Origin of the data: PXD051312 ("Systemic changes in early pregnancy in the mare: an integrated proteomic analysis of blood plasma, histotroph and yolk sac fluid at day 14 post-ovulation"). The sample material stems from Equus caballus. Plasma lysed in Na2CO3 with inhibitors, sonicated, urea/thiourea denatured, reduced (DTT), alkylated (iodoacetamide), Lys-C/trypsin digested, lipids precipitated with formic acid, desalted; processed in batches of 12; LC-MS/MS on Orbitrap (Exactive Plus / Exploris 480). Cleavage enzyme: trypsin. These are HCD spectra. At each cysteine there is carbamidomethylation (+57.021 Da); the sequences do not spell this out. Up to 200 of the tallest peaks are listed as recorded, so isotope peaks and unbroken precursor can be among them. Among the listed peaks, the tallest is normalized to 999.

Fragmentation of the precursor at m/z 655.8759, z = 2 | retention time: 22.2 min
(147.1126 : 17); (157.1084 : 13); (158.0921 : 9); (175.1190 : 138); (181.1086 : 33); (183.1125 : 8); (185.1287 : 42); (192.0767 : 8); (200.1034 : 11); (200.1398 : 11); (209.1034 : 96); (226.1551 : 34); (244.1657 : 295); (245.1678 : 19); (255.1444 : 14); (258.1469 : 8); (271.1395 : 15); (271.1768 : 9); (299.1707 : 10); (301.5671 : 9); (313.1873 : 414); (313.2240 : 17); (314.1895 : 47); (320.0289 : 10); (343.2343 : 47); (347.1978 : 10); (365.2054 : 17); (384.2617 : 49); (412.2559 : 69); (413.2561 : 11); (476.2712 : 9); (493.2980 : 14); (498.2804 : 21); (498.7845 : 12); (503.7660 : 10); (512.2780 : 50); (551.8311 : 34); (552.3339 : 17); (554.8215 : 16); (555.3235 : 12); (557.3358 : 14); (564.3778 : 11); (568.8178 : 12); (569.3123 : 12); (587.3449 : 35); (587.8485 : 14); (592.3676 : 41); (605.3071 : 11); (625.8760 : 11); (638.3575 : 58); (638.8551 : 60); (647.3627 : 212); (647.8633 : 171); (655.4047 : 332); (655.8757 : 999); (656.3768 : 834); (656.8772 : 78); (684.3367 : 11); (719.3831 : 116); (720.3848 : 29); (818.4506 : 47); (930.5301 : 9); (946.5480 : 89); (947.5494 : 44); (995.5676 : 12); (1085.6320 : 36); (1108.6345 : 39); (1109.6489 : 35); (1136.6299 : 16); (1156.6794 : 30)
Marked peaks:
- y1, 175.12
- y6, 719.38
- y7, 818.45
- y8, 946.55
- y9 2+, 551.83
- y10 2+, 587.34
- b2, 209.10
- b3, 365.21
- b4, 493.30
- b5, 592.37
- b9 2+, 512.28
- b10, 1136.63
- b10 2+, 568.82
- y1-H2O, 157.11
- y1-NH3, 158.09
- y2-NH3, 271.18
- y5-NH3, 605.31
- y9-NH3, 1085.63
- b3-H2O, 347.20
- b4-NH3, 476.27
- b9-NH3 2+, 503.77
- a2, 181.11
- a10, 1108.63
- precursor-NH3 2+, 647.36
- precursor 2+, 655.88
- y9 2+ iso1, 552.33
- y10 2+ iso1, 587.85
- precursor-NH3 2+ iso1, 647.86
- precursor 2+ iso1, 656.38
- precursor 2+ iso2, 656.88
- y6 iso1, 720.38
- y8 iso1, 947.55
Proposed sequence: HARKVPNGYLR, 99%
Modifications: none | Elemental formula: C58H95N21O14 | Monoisotopic mass: 1309.7367 Da | Precursor mass error: +0.4 ppm | Explained intensity: 64% | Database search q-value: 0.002 | Protein: Tartrate-resistant acid phosphatase type 5 (ACP5, F6WFF6) | Taxon: Equus caballus | Stretches of unproven order: P6-Y9